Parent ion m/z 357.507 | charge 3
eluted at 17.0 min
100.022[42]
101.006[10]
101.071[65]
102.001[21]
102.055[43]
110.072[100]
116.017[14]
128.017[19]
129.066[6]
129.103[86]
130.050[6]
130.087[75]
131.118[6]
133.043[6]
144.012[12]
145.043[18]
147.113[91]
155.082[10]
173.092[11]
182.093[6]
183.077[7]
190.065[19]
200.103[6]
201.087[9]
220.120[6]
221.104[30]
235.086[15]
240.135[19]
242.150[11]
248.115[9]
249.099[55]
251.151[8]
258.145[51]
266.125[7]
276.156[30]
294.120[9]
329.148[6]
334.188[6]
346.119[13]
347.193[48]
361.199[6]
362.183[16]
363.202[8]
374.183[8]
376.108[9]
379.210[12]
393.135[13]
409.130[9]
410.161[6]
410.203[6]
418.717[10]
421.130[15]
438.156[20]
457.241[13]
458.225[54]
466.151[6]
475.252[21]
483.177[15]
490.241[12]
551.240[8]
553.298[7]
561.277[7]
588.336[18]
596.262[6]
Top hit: (cam)-C(cam)QHLQAEK
Estimated probability: 70%
Lower-ranked matches: none
Precursor neutral mass: 1069.499 Da
Explained peaks:
147.113 y1 +K
276.156 y2 +E
347.193 y3 +A
475.252 y4 +Q
588.336 y5 +L
363.202 y6^2 +H
346.119 b2 +(cam)-C(cam)Q
483.177 b3 +H
596.262 b4 +L
129.103 y1-18
130.087 y1-17
258.145 y2-18
457.241 y4-18
458.225 y4-17
418.717 y7-17^2
466.151 b3-17
190.065 a1
173.092 int AE-28
183.077 int AE-18
200.103 int QA
201.087 int AE
242.150 int LQ
251.151 int HL
266.125 int QH
329.148 int QAE
379.210 int QHL
101.071 immonium Q
102.055 immonium E
110.072 immonium H
133.043 immonium C(cam)

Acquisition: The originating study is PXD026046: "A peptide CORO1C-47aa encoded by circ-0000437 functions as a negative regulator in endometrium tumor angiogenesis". Sample from Homo sapiens. Recorded for this sample: strain: Ishikawa; material: cells; treatment: anti-HA immunoprecipitation. The peptides result from digestion with trypsin. Fragment spectra were generated by HCD and measured on LTQ Orbitrap Elite.